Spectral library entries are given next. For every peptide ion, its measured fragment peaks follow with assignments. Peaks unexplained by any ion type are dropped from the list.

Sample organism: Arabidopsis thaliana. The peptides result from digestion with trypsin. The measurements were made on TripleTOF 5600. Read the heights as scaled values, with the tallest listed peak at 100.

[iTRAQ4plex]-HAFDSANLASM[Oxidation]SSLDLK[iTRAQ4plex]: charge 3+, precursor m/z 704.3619
282.163|18 [b1]
291.212|50 [y1]
342.665|6 [b5-H2O++]
353.200|23 [b2]
378.181|8 [b6-H2O++]
404.296|94 [y2]
500.278|12 [b3]
500.755|31 [b8++]
519.323|49 [y3]
520.775|10 [y8++]
536.269|17 [b9++]
615.293|31 [b4]
632.421|17 [y4]
653.307|7 [b11++]
684.316|22 [b5-H2O]
696.831|8 [b12++]
698.361|19 [p-H2O+++]
702.334|10 [b5]
719.440|26 [y5]
773.367|22 [b6]
787.878|7 [b14-H2O++]
788.477|9 [y6-H2O]
806.476|63 [y6]
887.413|100 [b7]
910.940|8 [b16++]
953.516|15 [y7]
976.550|28 [y8-CH4SO]
1000.496|26 [b8]
1022.534|7 [y8-H2O]
1040.539|48 [y8]
1047.578|10 [y9-CH4SO]
1071.535|13 [b9]
1093.578|9 [y9-H2O]
1111.579|18 [y9]
1140.556|11 [b10-H2O]
1287.595|9 [b11-H2O]
Estimated probability: 0.99

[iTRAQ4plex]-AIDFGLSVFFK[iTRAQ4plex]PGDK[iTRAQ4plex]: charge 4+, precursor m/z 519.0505
216.146|22 [b1]
301.241|16 [a2]
463.257|22 [y3]
490.294|35 [y6++]
560.316|86 [y4]
563.331|51 [a4]
567.344|26 [int FFK[iTRAQ4plex]]
591.327|29 [b4]
648.337|78 [b5]
648.361|35 [y9-NH3++]
713.425|6 [y10++]
814.512|6 [y5-H2O]
830.447|56 [b7-H2O]
832.517|20 [y5]
848.461|16 [b7]
929.522|16 [y14++]
1126.656|100 [y7]
Estimated probability: 0.99

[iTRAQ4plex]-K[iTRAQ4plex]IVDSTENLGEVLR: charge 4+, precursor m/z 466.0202
175.118|6 [y1]
244.091|3 [int EN]
265.699|5 [b2++]
387.270|26 [y3]
417.302|5 [b1]
498.298|5 [y4-H2O]
516.309|24 [y4]
530.391|5 [b2]
573.332|100 [y5]
629.453|3 [b3]
664.877|3 [b10-NH3++]
686.411|7 [y6]
744.488|12 [b4]
800.453|3 [y7]
813.502|4 [b5-H2O]
831.521|3 [b5]
914.554|9 [b6-H2O]
1043.591|6 [b7-H2O]
1061.610|16 [b7]
1157.650|6 [b8-H2O]
1175.646|41 [b8]
1288.735|8 [b9]
Estimated probability: 0.99

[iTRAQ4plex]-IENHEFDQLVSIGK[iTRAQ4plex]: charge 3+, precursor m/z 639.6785
120.079|22 [immonium F]
291.212|33 [y1]
348.231|80 [y2]
461.322|47 [y3]
501.272|51 [b3]
548.355|100 [y4]
635.816|28 [b9++]
647.429|21 [y5]
720.357|19 [b11-NH3++]
760.507|17 [y6]
767.391|30 [b5]
1029.474|54 [b7]
1157.535|55 [b8]
Estimated probability: 0.99